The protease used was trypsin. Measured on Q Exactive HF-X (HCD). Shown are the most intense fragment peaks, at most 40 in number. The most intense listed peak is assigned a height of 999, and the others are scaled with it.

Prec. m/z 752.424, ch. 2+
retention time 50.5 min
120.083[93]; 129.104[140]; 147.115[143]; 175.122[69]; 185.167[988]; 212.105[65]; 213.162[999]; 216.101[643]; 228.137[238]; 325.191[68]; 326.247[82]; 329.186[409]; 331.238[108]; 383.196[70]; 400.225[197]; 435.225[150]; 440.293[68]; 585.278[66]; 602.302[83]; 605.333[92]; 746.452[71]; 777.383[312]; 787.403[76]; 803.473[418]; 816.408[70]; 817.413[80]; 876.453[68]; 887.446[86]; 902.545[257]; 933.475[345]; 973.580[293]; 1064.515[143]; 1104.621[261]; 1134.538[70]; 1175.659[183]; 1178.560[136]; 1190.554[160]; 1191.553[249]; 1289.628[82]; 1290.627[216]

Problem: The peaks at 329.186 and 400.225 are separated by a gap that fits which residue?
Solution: The separation is 71.039, consistent with alanine (A) at residue mass 71.037.

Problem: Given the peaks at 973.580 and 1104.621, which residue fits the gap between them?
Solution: Spacing 131.041 -> methionine (M), residue mass 131.040.

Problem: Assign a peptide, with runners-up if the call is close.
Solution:
  TNLAMAVGSQSIALK, firm

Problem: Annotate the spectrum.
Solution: y1-H2O at 129.104, y1 at 147.115, b2 at 216.101, AVG internal at 228.137, b3 at 329.186, y3 at 331.238, b4-NH3 at 383.196, b4 at 400.225, b6-NH3 at 585.278, b6 at 602.302, y7 at 746.452, y8 at 803.473, y9 at 902.545, y10 at 973.580, y11 at 1104.621, y12 at 1175.659
Looks chimeric with: IVLNMGVGDAVSNSK/2 at m/z 752.41, with b2 at 213.162, b3 at 326.247, y4 at 435.225, b4 at 440.293, y6 at 605.333, y8 at 777.383, y9 at 876.453, y10 at 933.475, y11 at 1064.515, y12 at 1178.560